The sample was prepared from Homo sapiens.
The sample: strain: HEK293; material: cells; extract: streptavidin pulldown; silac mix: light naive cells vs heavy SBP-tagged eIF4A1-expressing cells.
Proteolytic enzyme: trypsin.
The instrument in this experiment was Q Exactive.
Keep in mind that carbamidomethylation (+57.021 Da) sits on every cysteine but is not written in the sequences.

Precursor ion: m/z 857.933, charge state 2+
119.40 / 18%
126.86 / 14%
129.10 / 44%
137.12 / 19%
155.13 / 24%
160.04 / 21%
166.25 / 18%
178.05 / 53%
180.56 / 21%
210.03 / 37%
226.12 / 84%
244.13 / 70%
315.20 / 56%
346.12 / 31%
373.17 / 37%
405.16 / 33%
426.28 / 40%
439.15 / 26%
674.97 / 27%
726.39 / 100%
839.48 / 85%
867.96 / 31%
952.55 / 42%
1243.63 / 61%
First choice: VSGVECMIIANDATVK[+8.0142]
ID confidence: 0.90
Lower-ranked matches: nothing close
Mods: a heavy SILAC label on K16
Elemental formula: C65[13C]6H123N17[15N]2O25S2
Calculated monoisotopic mass: 1713.8521 Da
Matched intensity: 60%
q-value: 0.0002
Protein: Methylcrotonoyl-CoA carboxylase beta chain, mitochondrial (MCCC2, Q9HCC0)
Protein positions: 126-141
Annotation:
- y(1)-H2O, 137.12
- y(1), 155.13
- b(3)-H2O, 226.12
- b(3), 244.13
- SGVE internal, 373.17
- CMI internal, 405.16
- y(4), 426.28
- y(7), 726.39
- y(8), 839.48
- y(9), 952.55
- y(11), 1243.63